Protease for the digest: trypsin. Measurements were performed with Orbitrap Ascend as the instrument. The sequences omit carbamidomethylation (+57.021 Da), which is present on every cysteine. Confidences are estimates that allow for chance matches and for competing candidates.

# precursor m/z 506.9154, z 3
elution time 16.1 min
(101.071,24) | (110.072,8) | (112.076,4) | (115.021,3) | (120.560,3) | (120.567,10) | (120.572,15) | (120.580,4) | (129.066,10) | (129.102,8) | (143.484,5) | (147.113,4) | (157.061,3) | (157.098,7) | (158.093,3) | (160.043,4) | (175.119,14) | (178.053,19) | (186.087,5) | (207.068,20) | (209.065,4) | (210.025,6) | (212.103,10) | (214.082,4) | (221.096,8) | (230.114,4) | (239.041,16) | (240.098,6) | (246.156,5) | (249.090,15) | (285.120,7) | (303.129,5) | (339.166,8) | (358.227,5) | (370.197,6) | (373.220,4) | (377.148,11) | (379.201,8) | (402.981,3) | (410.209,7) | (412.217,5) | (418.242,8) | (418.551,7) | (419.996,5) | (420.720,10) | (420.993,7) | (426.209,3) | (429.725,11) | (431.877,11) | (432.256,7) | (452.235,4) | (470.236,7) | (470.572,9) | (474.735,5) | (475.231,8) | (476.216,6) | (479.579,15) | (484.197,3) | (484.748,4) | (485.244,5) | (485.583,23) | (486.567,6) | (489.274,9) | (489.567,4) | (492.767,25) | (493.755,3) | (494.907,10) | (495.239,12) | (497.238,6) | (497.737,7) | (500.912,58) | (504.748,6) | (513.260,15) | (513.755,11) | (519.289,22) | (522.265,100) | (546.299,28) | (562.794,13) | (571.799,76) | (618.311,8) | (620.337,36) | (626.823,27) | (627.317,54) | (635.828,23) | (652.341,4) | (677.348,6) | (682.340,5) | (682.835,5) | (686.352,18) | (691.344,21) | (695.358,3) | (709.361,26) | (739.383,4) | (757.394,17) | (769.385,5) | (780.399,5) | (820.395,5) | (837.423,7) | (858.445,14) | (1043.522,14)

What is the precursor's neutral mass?
A neutral mass of 1517.724 Da follows from (m/z − 1.00728) × 3.

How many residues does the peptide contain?
14 amino acid residues.

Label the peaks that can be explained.
175.119 y1 +R | 432.256 y4 +GSI | 519.289 y5 +S | 620.337 y6 +T | 757.394 y7 +H | 379.201 y7++ | 858.445 y8 +T | 429.725 y8++ | 493.755 y9++ +Q | 1043.522 y10 +G | 522.265 y10++ | 571.799 y11++ +V | 635.828 y12++ +Q | 686.352 y13++ +T | 249.090 b2 +M(ox)T | 377.148 b3 +Q | 476.216 b4 +V | 158.093 y1-NH3 | 739.383 y7-H2O | 370.197 y7-H2O++ | 420.720 y8-H2O++ | 484.748 y9-H2O++ | 485.244 y9-NH3++ | 513.260 y10-H2O++ | 513.755 y10-NH3++ | 562.794 y11-H2O++ | 626.823 y12-H2O++ | 627.317 y12-NH3++ | 677.348 y13-H2O++ | 412.217 b4-CH4SO | 221.096 a2 | 485.583 p-CH4SO+++ | 500.912 p-H2O+++ | 129.102 internal VG-CO | 157.098 internal VG | 186.087 internal GQ | 212.103 internal TQ-H2O | 230.114 internal TQ | 101.071 Imm-Q | 110.072 Imm-H

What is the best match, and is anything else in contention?
M(ox)TQVGQTHTSGSIR
Reliability: 99%

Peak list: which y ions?
y1, y4, y5, y6, y7, y8, y9, y10, y11, y12 and y13.

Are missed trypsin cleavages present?
No, none.

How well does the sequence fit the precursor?
A theoretical m/z of 506.9158 puts the error at -0.8 ppm.

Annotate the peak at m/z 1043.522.
The ion observed at m/z 1043.522 is y10. It represents the last 10 residues (GQTHTSGSIR), charge 1+.